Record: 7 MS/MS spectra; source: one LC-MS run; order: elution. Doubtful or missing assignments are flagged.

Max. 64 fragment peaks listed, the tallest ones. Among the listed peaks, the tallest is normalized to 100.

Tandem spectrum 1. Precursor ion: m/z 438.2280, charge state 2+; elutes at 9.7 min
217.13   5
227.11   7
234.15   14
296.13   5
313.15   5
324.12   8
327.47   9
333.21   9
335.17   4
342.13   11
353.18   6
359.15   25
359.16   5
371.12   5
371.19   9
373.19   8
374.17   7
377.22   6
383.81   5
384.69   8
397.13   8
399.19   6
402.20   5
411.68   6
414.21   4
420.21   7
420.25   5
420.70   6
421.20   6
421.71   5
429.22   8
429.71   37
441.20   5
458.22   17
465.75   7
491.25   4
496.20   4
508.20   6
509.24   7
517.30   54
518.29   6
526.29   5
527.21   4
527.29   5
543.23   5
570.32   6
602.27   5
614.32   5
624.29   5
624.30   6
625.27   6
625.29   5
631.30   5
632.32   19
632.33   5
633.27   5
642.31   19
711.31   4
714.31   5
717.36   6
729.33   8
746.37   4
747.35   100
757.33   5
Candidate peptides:
- KDDPSVSK (0.99)
Calculated mass: 874.4396 Da | Neutral mass: 874.441 Da | Specificity: one end was not made by the enzyme | Residues whose order the peaks leave open: none
Peak annotations: y2 234.15 | y3 333.21 | y4 420.25 | y5 517.30 | y6 632.32 | y7 747.35 | b3 359.15 | b5 543.23 | b6 642.31 | b7 729.33 | y6-18 614.32 | b2-17 227.11 | b3-17 342.13 | b6-18 624.30 | b6-17 625.29 | b6-17^2 313.15 | b7-18 711.31 | precursor-18^2 429.22 | precursor-17^2 429.71 | internal PSVS 371.19 | internal DPSV 399.19

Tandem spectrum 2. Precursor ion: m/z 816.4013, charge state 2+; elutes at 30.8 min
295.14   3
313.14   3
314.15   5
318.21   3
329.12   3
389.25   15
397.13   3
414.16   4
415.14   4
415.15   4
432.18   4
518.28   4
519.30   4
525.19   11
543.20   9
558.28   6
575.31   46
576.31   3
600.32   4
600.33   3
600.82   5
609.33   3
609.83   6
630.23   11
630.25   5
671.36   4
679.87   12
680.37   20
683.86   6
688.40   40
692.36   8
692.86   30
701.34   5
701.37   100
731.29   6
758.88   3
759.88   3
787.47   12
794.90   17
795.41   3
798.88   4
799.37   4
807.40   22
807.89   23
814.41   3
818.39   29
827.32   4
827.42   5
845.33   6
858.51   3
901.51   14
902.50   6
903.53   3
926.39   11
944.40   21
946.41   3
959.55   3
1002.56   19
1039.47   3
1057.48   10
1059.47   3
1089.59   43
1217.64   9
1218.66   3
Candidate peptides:
- DDPSQSTNVLGEAK[Carbamyl]K (0.90)
Calculated mass: 1630.7798 Da | Neutral mass: 1630.788 Da | Residues whose order the peaks leave open: P3-S4, G11-E12, K14-K15
Peak annotations: y2 318.21 | y3 389.25 | y5 575.31 | y6 688.40 | y7 787.47 | y8 901.51 | y9 1002.56 | y10 1089.59 | y11 1217.64 | y11^2 609.33 | y13^2 701.37 | y14^2 758.88 | b4 415.15 | b5 543.20 | b6 630.23 | b7 731.29 | b8 845.33 | b9 944.40 | b10 1057.48 | y5-17 558.28 | y11-18^2 600.32 | y13-18^2 692.36 | y13-17^2 692.86 | b4-18 397.13 | b5-18 525.19 | b8-18 827.32 | b9-18 926.39 | b10-18 1039.47 | precursor-18^2 807.40 | precursor-17^2 807.89 | y11-18^2 M+1 600.82

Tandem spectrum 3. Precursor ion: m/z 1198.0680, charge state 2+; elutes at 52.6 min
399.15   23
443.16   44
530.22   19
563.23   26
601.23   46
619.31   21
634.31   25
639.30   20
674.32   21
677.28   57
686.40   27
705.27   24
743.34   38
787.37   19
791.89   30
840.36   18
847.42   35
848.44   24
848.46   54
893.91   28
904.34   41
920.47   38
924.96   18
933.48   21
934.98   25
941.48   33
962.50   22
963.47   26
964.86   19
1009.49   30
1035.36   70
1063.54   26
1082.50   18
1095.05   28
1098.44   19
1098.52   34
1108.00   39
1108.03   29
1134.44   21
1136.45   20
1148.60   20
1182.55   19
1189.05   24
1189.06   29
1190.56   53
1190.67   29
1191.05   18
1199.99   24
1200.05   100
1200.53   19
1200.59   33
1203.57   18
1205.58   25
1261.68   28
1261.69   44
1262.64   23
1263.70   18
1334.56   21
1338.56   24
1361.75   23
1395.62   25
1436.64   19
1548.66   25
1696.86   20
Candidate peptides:
- STGKPTLYNVSLVMSDTASTC[Carbamidomethyl]Y (0.75)
- another sequence or form (0.25)
Neutral mass: 2394.121 Da
Peak annotations: y3 443.16 | y5 601.23 | y8 904.34 | y9 1035.36 | y10 1134.44 | y12 1334.56 | b8 848.46 | b9 962.50 | b11 1148.60 | b12 1261.68 | b16^2 847.42 | b18^2 933.48 | b18-17^2 924.96 | b21-18^2 1098.52 | precursor-18^2 1189.06

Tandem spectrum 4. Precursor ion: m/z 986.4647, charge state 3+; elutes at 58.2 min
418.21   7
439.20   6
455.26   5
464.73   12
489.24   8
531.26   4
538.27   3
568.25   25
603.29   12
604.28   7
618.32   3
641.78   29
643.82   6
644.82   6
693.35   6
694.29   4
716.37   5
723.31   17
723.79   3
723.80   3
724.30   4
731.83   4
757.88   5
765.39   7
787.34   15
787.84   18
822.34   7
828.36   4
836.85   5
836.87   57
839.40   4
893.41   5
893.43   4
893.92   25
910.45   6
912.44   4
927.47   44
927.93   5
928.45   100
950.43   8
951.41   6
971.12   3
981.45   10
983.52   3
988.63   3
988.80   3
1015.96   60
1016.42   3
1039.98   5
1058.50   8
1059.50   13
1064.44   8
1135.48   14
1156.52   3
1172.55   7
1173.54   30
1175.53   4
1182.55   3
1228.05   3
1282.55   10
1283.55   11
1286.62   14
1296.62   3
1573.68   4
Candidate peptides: no confident match
Neutral mass: 2956.372 Da

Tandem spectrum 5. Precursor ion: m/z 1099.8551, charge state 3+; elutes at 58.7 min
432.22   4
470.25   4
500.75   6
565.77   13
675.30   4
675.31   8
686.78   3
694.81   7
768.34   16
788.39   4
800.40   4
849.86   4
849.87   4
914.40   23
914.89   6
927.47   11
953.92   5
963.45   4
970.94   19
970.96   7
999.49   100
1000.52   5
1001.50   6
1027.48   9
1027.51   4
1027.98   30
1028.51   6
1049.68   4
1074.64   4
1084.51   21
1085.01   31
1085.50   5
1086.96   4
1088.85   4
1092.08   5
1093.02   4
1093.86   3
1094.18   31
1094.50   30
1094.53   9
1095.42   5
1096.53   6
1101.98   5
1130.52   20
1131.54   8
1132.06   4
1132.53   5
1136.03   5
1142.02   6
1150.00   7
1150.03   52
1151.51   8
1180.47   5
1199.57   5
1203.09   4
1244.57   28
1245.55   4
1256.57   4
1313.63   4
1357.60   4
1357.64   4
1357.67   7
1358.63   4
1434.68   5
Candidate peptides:
- ADNNFNK[Methyl]EQQNAFYEILNMPNLNEEQR (0.15)
- ADNNFNKE[Methyl]QQNAFYEILNMPNLNEEQR (0.15)
- AD[Methyl]NNFNKEQQNAFYEILNMPNLNEEQR (0.10)
- another sequence or form (0.60)
The site of the modification is ambiguous.
Neutral mass: 3296.543 Da
Peak annotations under the best match: y3 432.22 | y5 675.31 | y6 788.39 | y8 999.49 | y9 1130.52 | y9^2 565.77 | y10 1244.57 | y11 1357.64 | y13^2 800.40 | b12^2 694.81 | b13^2 768.34 | b14^2 849.87 | b15^2 914.40 | b16^2 970.94 | b17^2 1027.48 | b18^2 1084.51 | b19^2 1150.03 | precursor-18^3 1093.86 | precursor-17^3 1094.18 | b18^2 M+1 1085.01

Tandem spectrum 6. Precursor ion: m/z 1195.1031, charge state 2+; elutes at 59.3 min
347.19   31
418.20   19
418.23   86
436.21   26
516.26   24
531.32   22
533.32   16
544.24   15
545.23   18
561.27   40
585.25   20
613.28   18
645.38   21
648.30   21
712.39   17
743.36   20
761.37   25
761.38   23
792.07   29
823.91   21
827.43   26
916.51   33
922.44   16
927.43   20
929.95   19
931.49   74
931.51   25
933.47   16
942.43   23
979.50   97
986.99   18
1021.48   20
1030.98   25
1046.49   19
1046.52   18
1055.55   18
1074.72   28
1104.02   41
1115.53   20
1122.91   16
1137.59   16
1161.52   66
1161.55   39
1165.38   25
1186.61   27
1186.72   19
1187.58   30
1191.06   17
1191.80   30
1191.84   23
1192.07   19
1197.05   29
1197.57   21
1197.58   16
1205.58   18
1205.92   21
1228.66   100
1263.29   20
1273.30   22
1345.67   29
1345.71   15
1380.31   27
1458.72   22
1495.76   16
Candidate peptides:
- NGFIQSLK[Carbamyl]DDPSQSANLLAEAK (0.35)
- another sequence or form (0.65)
Neutral mass: 2388.192 Da
Peak annotations: y3 347.19 | y4 418.23 | y5 531.32 | y9 916.51 | y12 1228.66 | y14 1458.72 | y18^2 979.50 | b8 931.51 | b9 1046.52 | b10 1161.55 | b17^2 929.95 | b7-17 743.36 | precursor-17^2 1186.61

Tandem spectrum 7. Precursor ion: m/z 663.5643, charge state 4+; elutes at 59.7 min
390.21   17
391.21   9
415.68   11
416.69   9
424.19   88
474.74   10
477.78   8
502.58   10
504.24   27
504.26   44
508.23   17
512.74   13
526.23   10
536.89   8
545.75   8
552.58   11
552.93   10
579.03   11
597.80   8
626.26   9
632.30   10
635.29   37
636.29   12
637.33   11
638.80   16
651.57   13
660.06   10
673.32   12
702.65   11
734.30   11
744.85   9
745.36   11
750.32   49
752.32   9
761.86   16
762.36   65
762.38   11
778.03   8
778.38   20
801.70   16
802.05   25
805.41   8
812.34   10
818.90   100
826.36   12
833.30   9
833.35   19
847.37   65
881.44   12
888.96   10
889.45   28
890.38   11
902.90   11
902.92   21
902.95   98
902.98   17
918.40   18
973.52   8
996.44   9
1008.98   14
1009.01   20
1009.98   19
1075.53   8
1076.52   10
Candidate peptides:
- FTANIINVIGPETDIPAPDMNTGGR and a calcium ion in place of two protons (+37.947 Da), position not fixed by the fragments (0.40)
- another sequence or form (0.60)
Neutral mass: 2650.228 Da
Peak annotations: y4 390.21 | y5 504.26 | y6 635.29 | y7 750.32 | y8 847.37 | y8^2 424.19 | y9 918.40 | y10^2 508.23 | y16^2 833.35 | y19^2 996.44 | y8-17^2 415.68 | internal PAPDMN 626.26

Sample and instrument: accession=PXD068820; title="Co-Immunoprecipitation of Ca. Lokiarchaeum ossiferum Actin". The analysed material came from Candidatus Lokiarchaeum ossiferum. Recorded for this sample: material: formaldehyde-crosslinked cell lysate; treatment: anti-Lokiactin antibody pull-down; extract: immunoprecipitation, on-bead digest. Proteins were cut into peptides with trypsin. Measured on timsTOF HT.